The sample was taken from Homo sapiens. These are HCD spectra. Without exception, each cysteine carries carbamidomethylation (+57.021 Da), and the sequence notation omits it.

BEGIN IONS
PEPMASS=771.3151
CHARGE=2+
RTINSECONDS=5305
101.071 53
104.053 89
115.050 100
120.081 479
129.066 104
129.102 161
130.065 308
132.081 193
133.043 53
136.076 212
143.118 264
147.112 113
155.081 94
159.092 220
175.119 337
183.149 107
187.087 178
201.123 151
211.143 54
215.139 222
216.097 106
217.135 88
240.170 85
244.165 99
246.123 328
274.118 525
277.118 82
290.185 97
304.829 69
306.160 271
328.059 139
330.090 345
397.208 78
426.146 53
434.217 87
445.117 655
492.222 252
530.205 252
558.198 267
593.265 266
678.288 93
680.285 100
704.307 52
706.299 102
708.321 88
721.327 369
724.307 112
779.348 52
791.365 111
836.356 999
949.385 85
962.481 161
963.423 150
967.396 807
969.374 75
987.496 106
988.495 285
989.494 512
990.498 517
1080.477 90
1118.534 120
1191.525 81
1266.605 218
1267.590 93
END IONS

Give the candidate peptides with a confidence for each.
CWDLMDQTGEMR
ID confidence: 98%
Also possible: nothing close

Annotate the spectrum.
101.071 immonium Q, 104.053 immonium M, 133.043 a(1), 159.092 immonium W, 175.119 y(1), 306.160 y(2), 492.222 y(4), 593.265 y(5), 704.307 y(6)-17, 721.327 y(6), 836.356 y(7), 949.385 y(8)-18, 967.396 y(8), 1080.477 y(9)

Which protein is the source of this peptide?
Glycine N-acyltransferase (GLYAT, Q6IB77), residues 218 to 229.

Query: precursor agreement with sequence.
The m/z should be 771.3127 in theory, so the error is +3.1 ppm.